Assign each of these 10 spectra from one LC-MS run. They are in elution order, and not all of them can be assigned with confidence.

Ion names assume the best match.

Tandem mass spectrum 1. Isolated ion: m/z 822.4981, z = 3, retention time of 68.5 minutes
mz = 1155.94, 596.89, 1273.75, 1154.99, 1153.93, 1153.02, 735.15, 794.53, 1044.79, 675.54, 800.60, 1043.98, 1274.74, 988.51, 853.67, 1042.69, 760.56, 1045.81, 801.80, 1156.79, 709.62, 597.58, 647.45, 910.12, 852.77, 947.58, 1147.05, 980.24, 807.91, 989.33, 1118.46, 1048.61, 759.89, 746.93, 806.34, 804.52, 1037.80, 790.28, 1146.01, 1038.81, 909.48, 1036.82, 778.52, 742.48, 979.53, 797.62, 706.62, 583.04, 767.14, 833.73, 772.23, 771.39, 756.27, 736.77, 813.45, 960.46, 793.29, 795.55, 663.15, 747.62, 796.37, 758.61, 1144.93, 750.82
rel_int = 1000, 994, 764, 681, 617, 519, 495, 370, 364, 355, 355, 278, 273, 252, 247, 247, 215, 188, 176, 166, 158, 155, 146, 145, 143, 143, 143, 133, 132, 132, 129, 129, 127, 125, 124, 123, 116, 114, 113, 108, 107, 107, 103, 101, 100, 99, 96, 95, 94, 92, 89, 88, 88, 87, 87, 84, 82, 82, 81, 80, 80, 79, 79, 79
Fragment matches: 800.60 is y7 | 947.58 is y8 | 1048.61 is y9 | 1273.75 is y11 | 853.67 is y12^2 | 910.12 is y13^2 | 647.45 is b4 | 760.56 is b5 | 596.89 is b6^2 | 709.62 is b8^2 | 833.73 is b10^2 | 742.48 is b5-H2O | 750.82 is b9-H2O^2 | 801.80 is y7 isotope | 1274.74 is y11 isotope
Peptide: (tmtpro)-AGLTLK(tmtpro)PQTFPLTVTNR (prob. 99%)
Error: +2.5 ppm; Cleavages seen: 6 of 16; Source protein: BOS complex subunit NOMO1 (NOMO1, Q15155)

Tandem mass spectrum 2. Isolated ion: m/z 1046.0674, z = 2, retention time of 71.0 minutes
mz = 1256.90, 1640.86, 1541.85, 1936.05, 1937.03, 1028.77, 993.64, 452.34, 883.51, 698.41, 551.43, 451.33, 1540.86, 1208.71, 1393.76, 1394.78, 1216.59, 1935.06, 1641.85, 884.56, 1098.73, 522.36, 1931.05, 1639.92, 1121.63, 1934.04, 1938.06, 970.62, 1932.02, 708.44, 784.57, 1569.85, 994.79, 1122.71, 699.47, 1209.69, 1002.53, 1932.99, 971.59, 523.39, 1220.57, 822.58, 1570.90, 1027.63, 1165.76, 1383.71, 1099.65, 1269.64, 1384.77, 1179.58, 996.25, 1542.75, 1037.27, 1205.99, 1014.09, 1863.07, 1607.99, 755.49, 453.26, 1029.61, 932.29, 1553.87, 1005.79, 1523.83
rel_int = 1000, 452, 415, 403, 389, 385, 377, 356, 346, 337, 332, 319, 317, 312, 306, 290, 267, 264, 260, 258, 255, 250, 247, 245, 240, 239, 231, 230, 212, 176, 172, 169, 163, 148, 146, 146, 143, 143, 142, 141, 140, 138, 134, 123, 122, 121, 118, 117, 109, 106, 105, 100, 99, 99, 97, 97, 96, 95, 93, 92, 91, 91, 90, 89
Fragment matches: 451.33 is y1 | 522.36 is y2 | 708.44 is y3 | 822.58 is y4 | 993.64 is y6 | 1121.63 is y8 | 1208.71 is y9 | 1393.76 is y11 | 1540.86 is y12 | 1639.92 is y13 | 452.34 is b1 | 551.43 is b2 | 698.41 is b3 | 755.49 is b4 | 883.51 is b5 | 970.62 is b6 | 1027.63 is b7 | 1098.73 is b8 | 1269.64 is b10 | 1383.71 is b11 | 1569.85 is b12 | 1640.86 is b13 | 1523.83 is y12-NH3 | 1037.27 is prec-H2O^2 | 453.26 is b1 isotope | 699.47 is b3 isotope | 971.59 is b6 isotope | 994.79 is y6 isotope | 1099.65 is b8 isotope | 1122.71 is y8 isotope | 1209.69 is y9 isotope | 1384.77 is b11 isotope | 1394.78 is y11 isotope | 1570.90 is b12 isotope | 1641.85 is b13 isotope
Peptide: (tmtpro)-FVFGQSGAGNNWAK(tmtpro) (prob. 99%)
Error: +0.4 ppm; Cleavages seen: 12 of 13

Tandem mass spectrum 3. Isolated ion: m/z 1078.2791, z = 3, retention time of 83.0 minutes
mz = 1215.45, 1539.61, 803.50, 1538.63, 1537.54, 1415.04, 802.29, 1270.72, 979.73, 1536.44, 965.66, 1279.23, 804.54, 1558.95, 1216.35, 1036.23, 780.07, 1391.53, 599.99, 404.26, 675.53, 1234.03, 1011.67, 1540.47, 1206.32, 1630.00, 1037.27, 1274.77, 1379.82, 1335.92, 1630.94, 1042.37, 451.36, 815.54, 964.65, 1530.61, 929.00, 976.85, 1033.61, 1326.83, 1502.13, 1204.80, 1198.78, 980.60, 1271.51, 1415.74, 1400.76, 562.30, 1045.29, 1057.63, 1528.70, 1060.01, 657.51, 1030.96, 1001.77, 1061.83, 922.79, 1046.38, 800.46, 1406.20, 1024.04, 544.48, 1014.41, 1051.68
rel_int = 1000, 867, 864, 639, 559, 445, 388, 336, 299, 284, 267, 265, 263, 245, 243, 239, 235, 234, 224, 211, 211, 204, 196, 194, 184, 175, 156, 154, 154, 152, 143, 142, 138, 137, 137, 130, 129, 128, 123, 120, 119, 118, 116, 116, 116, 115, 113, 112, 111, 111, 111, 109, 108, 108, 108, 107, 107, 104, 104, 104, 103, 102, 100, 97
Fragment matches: 451.36 is y1 | 1198.78 is y4 | 599.99 is y4^2 | 1400.76 is y6 | 1558.95 is y8 | 780.07 is y8^2 | 1630.00 is y9 | 815.54 is y9^2 | 929.00 is y11^2 | 979.73 is y12^2 | 1036.23 is y13^2 | 1215.45 is y17^2 | 1279.23 is y18^2 | 1335.92 is y19^2 | 1415.04 is y21^2 | 404.26 is b1 | 562.30 is b3 | 675.53 is b4 | 803.50 is b5 | 1274.77 is b10 | 802.29 is b13^2 | 1234.03 is b19^2 | 1391.53 is b21^2 | 657.51 is b4-H2O or y5^2 | 1326.83 is b20^2 or y19-H2O^2 | 804.54 is b5 isotope | 1630.94 is y9 isotope
Peptide: (tmtpro)-VASIQPGGFLTNIAGTSDK(tmtpro)WEK(tmtpro) via the M+1 peak (prob. 99%)
Cleavages seen: 13 of 21; Source protein: 17-beta-hydroxysteroid dehydrogenase type 2 (HSD17B2, P37059)

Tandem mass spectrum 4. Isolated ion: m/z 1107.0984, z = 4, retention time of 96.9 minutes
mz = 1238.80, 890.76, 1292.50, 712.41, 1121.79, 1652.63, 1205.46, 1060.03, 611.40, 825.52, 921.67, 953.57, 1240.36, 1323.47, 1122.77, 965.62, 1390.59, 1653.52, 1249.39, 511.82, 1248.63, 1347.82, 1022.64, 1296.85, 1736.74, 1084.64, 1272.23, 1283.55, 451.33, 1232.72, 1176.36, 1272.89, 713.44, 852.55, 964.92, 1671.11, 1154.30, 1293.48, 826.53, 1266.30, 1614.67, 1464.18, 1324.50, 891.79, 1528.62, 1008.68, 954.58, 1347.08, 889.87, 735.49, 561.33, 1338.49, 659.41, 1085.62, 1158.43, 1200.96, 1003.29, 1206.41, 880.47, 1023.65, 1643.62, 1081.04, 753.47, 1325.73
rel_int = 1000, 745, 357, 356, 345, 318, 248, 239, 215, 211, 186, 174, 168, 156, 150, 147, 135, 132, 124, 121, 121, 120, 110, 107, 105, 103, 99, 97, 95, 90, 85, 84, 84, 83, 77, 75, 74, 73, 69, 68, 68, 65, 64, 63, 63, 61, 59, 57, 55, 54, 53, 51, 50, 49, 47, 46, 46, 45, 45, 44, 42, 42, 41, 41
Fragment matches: 451.33 is y1 | 611.40 is y2 | 712.41 is y3 | 825.52 is y4 | 953.57 is y5 | 1084.64 is y6 | 921.67 is y13^2 | 964.92 is y14^2 | 1008.68 is y15^2 | 1323.47 is y21^2 | 1652.63 is y24^2 | 753.47 is b4 | 852.55 is b5 | 965.62 is b6 | 1022.64 is b7 | 511.82 is b7^2 | 1121.79 is b8 | 561.33 is b8^2 | 1347.82 is b10 | 890.76 is b11^2 | 1003.29 is b13^2 | 1060.03 is b14^2 | 1205.46 is b17^2 | 1248.63 is b18^2 | 1292.50 is b19^2 | 1390.59 is b21^2 | 1528.62 is b23^2 | 1614.67 is b25^2 | 1671.11 is b26^2 | 1736.74 is b27^2 | 735.49 is b4-H2O | 1283.55 is b19-H2O^2 | 713.44 is y3 isotope | 826.53 is y4 isotope | 954.58 is y5 isotope | 1023.65 is b7 isotope | 1085.62 is y6 isotope | 1122.77 is b8 isotope
Peptide: (tmtpro)-AYLTVLGVPEK(tmtpro)PQISGFSSPVM(ox)EGDLMQLTC(cam)K(tmtpro) via the M+1 peak (prob. 65%); else (tmtpro)-AYLTVLGVPEK(tmtpro)PQ(deam)ISGFSSPVM(ox)EGDLMQLTC(cam)K(tmtpro) (prob. 20%)
Either deamidation, or the instrument picked a heavier isotope.
Source protein: Cell adhesion molecule 2 (CADM2, Q8N3J6)

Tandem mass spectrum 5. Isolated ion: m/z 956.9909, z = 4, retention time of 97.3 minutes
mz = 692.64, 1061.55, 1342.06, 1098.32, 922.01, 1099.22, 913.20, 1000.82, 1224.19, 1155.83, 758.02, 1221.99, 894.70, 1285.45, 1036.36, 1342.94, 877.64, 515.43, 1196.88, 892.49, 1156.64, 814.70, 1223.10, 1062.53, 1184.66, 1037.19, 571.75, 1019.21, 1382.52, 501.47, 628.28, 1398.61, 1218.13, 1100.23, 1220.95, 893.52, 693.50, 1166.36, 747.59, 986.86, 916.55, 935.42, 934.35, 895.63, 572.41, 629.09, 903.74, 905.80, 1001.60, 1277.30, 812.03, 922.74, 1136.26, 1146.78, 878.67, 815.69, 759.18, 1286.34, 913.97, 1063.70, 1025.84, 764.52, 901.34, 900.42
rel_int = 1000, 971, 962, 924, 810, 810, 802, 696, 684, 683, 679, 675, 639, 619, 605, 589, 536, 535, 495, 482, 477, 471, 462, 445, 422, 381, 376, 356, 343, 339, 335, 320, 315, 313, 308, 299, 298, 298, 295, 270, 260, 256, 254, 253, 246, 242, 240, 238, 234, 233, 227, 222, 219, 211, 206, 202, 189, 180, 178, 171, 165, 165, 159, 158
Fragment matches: 1061.55 is y10 | 747.59 is y11^2 | 812.03 is y12^2 | 877.64 is y13^2 | 913.20 is y14^2 | 1019.21 is y16^2 | 1155.83 is y18^2 | 1220.95 is y19^2 | 1285.45 is y20^2 | 1342.06 is y21^2 | 1398.61 is y22^2 | 892.49 is b5 | 515.43 is b6^2 | 571.75 is b7^2 | 628.28 is b8^2 | 692.64 is b9^2 | 758.02 is b10^2 | 1000.82 is b14^2 | 1036.36 is b15^2 | 1166.36 is b17^2 | 1382.52 is b18^2 | 922.01 is b18^3 | 1146.78 is y18-H2O^2 | 814.70 is y19^3 or b11^2 | 1062.53 is y10 isotope
Peptide: (tmtpro)-DVMQNHLLQMLC(cam)LVAMEK(tmtpro)PASTNSDDVR via the M+1 peak (prob. 55%); else (tmtpro)-DVMQNHLLQ(deam)MLC(cam)LVAMEK(tmtpro)PASTNSDDVR (prob. 25%)

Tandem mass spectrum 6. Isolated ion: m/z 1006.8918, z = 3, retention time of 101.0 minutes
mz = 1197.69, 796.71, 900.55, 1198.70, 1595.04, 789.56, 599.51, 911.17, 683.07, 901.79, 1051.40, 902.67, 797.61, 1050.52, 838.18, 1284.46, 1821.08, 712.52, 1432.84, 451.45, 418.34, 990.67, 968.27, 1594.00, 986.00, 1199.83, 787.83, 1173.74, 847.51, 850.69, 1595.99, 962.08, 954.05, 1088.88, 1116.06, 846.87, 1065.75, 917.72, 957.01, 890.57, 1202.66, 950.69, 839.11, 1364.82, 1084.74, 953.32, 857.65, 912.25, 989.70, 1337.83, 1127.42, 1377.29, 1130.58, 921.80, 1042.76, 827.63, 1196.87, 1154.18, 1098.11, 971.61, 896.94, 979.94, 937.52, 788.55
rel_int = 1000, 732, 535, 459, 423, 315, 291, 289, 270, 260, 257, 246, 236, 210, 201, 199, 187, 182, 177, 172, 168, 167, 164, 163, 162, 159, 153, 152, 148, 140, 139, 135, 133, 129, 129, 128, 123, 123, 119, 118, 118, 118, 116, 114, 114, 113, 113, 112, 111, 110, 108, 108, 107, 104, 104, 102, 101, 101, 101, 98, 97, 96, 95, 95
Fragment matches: 451.45 is y1 | 712.52 is y3 | 900.55 is y5 | 1197.69 is y8 | 599.51 is y8^2 | 827.63 is y12^2 | 1084.74 is y17^2 | 418.34 is b1 | 850.69 is b5 | 937.52 is b6 | 1364.82 is b10 | 683.07 is b10^2 | 796.71 is b12^2 | 1821.08 is b14 | 911.17 is b14^2 | 1284.46 is b21^2 | 838.18 is b13-H2O^2 | 950.69 is b15-H2O^2 | 1050.52 is b7 or b17-H2O^2 | 1198.70 is y8 isotope
Peptide: (tmtpro)-LLDFGSLSNLQVTQPTVGMNFK(tmtpro) via the M+1 peak (prob. 75%)

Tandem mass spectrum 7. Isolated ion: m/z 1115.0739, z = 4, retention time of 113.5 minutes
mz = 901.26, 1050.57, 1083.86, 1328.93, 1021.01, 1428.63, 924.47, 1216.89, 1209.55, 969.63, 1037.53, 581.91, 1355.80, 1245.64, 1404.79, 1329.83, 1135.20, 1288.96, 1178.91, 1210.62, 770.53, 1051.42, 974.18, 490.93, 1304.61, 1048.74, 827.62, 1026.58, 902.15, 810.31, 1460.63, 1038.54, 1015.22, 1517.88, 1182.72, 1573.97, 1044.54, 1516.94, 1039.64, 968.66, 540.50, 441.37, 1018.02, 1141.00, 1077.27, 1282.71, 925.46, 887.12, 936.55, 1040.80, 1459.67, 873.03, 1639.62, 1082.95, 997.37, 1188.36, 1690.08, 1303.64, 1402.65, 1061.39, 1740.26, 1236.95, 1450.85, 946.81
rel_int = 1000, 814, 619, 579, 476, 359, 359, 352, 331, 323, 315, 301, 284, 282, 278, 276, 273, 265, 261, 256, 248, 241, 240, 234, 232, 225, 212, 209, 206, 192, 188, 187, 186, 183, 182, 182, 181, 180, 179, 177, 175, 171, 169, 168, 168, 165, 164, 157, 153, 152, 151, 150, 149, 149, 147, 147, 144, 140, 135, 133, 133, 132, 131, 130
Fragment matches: 810.31 is y7 | 924.47 is y8 | 1037.53 is y9 | 1209.55 is y11 | 1450.85 is y14 | 1328.93 is y25^2 | 1402.65 is y26^2 | 1459.67 is y27^2 | 1516.94 is y28^2 | 441.37 is b6^2 | 490.93 is b7^2 | 540.50 is b8^2 | 770.53 is b12^2 | 827.62 is b13^2 | 901.26 is b14^2 | 1460.63 is b24^2 | 974.18 is b24^3 | 1050.57 is b27^3 | 1245.64 is b33^3 | 925.46 is y8 isotope | 1038.54 is y9 isotope | 1210.62 is y11 isotope
Peptide: (tmtpro)-AALPSHVVTMLDNFPTNLHPMSQLSAAVTALNSESNFAR via the M+1 peak (prob. 55%); else (tmtpro)-AALPSHVVTMLDNFPTN(deam)LHPMSQLSAAVTALNSESNFAR (prob. 20%); else (tmtpro)-AALPSHVVTMLDN(deam)FPTNLHPMSQLSAAVTALNSESNFAR (prob. 5%)
Source protein: Citrate synthase, mitochondrial (CS, O75390)

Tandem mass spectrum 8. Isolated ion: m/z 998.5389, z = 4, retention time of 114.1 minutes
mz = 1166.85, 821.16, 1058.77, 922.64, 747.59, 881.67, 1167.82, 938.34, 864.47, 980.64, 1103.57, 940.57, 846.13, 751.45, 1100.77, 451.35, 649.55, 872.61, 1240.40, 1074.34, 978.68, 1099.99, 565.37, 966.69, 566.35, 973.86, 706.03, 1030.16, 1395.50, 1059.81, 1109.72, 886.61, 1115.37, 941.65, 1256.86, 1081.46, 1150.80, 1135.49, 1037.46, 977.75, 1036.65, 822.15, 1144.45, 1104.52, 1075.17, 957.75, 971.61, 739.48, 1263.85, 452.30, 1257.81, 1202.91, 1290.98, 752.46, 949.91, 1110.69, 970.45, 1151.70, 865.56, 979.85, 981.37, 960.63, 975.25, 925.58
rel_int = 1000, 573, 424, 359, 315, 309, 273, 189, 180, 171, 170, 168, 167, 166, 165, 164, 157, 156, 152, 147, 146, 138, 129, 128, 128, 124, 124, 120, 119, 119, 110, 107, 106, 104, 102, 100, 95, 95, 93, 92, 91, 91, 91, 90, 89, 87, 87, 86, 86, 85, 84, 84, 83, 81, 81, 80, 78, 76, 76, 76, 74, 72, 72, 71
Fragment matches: 451.35 is y1 | 565.37 is y2 | 751.45 is y3 | 864.47 is y4 | 922.64 is y13^2 | 1030.16 is y16^2 | 1058.77 is y17^2 | 1115.37 is y18^2 | 1150.80 is y19^2 | 1395.50 is y24^2 | 886.61 is b6 | 1100.77 is b8 | 881.67 is b15^2 | 938.34 is b16^2 | 966.69 is b17^2 | 1074.34 is b20^2 | 1202.91 is b23^2 | 752.46 is y3 isotope | 865.56 is y4 isotope
Peptide: (tmtpro)-VILNAATLTGAM(ox)DVALGSGATGVFTNSSWLWNK(tmtpro) via the M+1 peak (prob. 90%)
Cleavages seen: 13 of 32; Source protein: Cytosol aminopeptidase (LAP3, P28838)

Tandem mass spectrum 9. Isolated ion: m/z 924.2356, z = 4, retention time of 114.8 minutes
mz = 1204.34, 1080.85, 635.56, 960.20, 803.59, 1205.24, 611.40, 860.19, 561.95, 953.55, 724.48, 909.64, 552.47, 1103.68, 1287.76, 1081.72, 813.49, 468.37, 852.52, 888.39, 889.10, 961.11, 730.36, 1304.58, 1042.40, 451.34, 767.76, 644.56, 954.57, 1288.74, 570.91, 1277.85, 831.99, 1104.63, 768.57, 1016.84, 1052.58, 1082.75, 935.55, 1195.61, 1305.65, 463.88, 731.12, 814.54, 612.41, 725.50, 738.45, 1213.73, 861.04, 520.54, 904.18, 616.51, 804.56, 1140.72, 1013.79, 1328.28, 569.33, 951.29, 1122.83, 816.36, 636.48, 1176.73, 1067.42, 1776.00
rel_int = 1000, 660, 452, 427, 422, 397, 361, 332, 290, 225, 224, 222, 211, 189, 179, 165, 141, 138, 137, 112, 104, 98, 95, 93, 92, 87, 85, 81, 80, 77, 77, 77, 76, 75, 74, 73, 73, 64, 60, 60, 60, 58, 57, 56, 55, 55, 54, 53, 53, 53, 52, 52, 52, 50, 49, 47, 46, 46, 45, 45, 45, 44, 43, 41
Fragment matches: 451.34 is y1 | 935.55 is y6 | 468.37 is y6^2 | 1103.68 is y8 | 552.47 is y8^2 | 616.51 is y9^2 | 738.45 is y11^2 | 960.20 is y15^2 | 1204.34 is y19^2 | 1277.85 is y20^2 | 1328.28 is y21^2 | 569.33 is b2 | 813.49 is b4 | 1140.72 is b7 | 1287.76 is b8 | 644.56 is b8^2 | 1776.00 is b12 | 1213.73 is y9-H2O | 1122.83 is b7-H2O | 814.54 is b4 isotope | 1104.63 is y8 isotope | 1288.74 is b8 isotope
Peptide: (tmtpro)-TYPFLLTFPDYLPC(cam)SVMLQPAPQDSGK(tmtpro) (prob. 90%)
Error: +0.4 ppm; Cleavages seen: 11 of 26; Source protein: S-arrestin (SAG, P10523)

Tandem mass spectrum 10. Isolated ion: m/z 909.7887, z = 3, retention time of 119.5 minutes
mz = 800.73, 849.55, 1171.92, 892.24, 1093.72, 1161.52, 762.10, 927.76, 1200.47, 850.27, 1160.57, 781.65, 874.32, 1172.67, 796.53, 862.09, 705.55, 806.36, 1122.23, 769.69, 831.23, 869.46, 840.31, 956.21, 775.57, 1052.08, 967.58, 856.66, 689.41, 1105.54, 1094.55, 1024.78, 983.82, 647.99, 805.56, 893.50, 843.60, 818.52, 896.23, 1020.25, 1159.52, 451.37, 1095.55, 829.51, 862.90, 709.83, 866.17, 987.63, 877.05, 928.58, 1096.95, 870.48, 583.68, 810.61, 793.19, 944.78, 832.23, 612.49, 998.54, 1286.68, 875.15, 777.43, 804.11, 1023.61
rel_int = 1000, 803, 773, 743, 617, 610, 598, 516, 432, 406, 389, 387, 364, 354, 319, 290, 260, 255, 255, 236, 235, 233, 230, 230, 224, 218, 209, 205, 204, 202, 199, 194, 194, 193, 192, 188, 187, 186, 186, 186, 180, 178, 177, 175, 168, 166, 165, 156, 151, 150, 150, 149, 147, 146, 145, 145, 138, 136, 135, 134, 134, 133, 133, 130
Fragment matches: 689.41 is y6 | 874.32 is y8 | 987.63 is y9 | 967.58 is b6 | 705.55 is b11^2 | 762.10 is b12^2 | 805.56 is b13^2 | 927.76 is b15^2 | 956.21 is b16^2 | 1020.25 is b17^2 | 1093.72 is b18^2 | 1122.23 is b19^2 | 1171.92 is b20^2 | 1200.47 is b21^2 | 796.53 is b13-H2O^2 | 862.09 is b14-H2O^2 | 875.15 is y8 isotope
Peptide: (tmtpro)-AFMEALQAGADISMIGQFGVGFY (prob. 60%)

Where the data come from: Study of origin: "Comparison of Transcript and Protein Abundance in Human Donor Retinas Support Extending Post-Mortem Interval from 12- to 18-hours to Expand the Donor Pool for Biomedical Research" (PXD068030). The biological source of the sample is Homo sapiens. Experimental condition: material: retina (macular punch inferior to fovea); mixed in multiplex: post-mortem interval 12 h and 18 h, 7 donors; fraction: high pH fraction 40% acetonitrile. Peptides were generated by digestion with trypsin. Fragmentation: CID; instrument: Orbitrap Eclipse. Fragment m/z values are accurate only to about 0.5.